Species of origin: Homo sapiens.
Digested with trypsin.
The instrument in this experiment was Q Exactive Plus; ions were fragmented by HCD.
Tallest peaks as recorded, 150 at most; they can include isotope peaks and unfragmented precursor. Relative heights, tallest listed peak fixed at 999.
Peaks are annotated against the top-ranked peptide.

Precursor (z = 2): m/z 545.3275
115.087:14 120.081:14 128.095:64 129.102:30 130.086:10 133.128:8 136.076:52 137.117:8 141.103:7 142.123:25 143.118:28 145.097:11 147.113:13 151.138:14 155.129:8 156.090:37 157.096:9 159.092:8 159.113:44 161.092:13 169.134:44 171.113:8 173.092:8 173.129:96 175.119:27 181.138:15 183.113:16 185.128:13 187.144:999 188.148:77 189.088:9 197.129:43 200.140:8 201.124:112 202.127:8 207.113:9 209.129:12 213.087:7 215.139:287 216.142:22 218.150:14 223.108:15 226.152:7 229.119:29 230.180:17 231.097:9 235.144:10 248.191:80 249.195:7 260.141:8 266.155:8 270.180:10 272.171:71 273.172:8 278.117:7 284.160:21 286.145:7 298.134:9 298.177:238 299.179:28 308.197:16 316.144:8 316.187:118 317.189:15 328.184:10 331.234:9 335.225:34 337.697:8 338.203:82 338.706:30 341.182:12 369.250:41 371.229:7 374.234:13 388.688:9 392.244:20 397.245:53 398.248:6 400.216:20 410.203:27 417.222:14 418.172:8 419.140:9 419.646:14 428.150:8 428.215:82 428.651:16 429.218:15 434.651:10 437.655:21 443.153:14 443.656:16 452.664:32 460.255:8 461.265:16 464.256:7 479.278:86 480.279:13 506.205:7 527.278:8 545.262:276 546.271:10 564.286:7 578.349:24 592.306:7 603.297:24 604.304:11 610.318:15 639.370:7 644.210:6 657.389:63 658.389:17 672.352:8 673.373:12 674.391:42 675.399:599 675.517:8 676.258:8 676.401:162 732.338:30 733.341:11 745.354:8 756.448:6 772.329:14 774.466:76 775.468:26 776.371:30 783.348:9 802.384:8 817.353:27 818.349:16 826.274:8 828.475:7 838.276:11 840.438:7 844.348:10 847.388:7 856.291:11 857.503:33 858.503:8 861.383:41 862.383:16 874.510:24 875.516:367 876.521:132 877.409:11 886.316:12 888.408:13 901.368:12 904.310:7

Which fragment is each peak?
y1-H2O 133.128
y1 151.138
TV-CO internal 173.129
TV-H2O internal 183.113
a2 187.144
a2 13C 188.148
b2-H2O 197.129
TV internal 201.124
TV internal 13C 202.127
b2 215.139
b2 13C 216.142
y2-H2O 230.180
y2 248.191
y2 13C 249.195
PVS internal 284.160
b3-H2O 298.177
b3-H2O 13C 299.179
b3 316.187
b3 13C 317.189
y3 335.225
y7++ 338.203
y7++ 13C 338.706
PVSG internal 341.182
y4-H2O 374.234
y4 392.244
b4-H2O 397.245
b4-H2O 13C 398.248
PVSGS internal 428.215
PVSGS internal 13C 429.218
y5-H2O 461.265
y5 479.278
y5 13C 480.279
y6 578.349
y7-H2O 657.389
y7-H2O 13C 658.389
y7 675.399
y7 13C 676.401
y8 774.466
y8 13C 775.468
y9-H2O 857.503
y9-H2O 13C 858.503
y9 875.516
y9 13C 876.521

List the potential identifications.
TITVPVSGSPK[Label:2H(4)]
Confidence: almost certain, 99%

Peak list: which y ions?
y1, y2, y3, y4, y5, y6, y7, y8 and y9.

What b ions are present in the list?
b2 and b3.

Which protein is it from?
BRCA2-interacting transcriptional repressor EMSY (EMSY, Q7Z589), residues 230 to 240.

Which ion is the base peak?
m/z 187.144 is due to a2, that is, the first 2 residues (TI), charge 1+, minus CO.